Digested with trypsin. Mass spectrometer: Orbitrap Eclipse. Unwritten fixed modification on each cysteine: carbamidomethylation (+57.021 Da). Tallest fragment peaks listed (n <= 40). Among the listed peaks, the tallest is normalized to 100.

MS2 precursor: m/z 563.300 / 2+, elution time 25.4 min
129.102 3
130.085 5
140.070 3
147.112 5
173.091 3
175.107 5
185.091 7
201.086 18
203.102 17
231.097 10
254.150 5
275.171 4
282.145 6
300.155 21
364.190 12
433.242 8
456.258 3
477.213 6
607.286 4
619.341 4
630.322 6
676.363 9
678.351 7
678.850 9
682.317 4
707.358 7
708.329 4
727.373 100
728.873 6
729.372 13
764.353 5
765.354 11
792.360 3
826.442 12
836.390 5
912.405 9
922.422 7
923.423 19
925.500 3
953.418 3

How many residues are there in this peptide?
Peptide length = 11 residues.

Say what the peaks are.
m/z 456.26: y(4)
m/z 630.32: y(6)
m/z 727.37: y(7)
m/z 364.19: y(7)(2+)
m/z 826.44: y(8)
m/z 925.50: y(9)
m/z 201.09: b(2)
m/z 300.16: b(3)
m/z 282.15: b(3)-H2O
m/z 173.09: a(2)
m/z 185.09: int(PS)

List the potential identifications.
1. EAVVPSSPSPR, confident, 99%
Further peaks fit a co-eluting peptide: TETPRDPDVGSVSAGAK (3+, m/z 562.95): y(1) 147.11, b(2) 231.10, y(3) 275.17, y(5) 433.24, y(7) 619.34, y(8) 676.36, b(8) 912.41